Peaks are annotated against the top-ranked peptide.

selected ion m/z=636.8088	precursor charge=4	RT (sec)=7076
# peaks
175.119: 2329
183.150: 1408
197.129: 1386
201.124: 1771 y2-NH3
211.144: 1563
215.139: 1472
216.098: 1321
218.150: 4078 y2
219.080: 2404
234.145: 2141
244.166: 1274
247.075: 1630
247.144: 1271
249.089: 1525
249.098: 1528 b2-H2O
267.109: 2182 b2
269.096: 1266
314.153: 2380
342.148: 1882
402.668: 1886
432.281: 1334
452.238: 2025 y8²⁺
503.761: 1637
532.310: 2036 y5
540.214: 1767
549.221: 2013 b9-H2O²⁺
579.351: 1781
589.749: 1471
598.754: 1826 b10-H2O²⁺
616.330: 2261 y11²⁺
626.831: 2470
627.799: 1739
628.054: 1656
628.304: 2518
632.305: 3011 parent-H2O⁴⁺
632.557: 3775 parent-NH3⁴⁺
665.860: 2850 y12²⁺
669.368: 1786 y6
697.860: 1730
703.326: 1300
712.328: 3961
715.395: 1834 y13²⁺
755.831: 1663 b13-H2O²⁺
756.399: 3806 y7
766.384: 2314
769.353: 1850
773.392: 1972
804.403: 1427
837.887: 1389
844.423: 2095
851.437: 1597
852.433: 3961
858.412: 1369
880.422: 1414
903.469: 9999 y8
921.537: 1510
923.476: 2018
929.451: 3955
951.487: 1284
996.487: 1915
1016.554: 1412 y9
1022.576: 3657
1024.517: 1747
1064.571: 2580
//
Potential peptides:
1. EHNKDDM(ox)QTVVNTIFSHSQVAK [0.90]
Chemical formula: C107H170N32O38S | Monoisotopic mass: 2543.2075 Da | Mass error: -0.5 ppm | Matched intensity: 36% | Backbone bonds with an ion: 10 of 21 | From protein: Acetyl-CoA carboxylase, isoform A (Acc, A1Z784) | Protein's organism: Drosophila melanogaster

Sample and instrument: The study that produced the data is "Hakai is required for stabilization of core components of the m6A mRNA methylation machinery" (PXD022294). In terms of species, the sample is from Drosophila melanogaster. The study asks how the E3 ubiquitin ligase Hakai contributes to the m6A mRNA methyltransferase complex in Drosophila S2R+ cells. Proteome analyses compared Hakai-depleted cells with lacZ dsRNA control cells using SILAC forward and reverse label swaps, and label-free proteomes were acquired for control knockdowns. Sample details: strain: S2R+; material: cells; genotype: control knockdown (lacZ dsRNA). enzyme=trypsin. Data were collected with HCD fragmentation on Q Exactive Plus.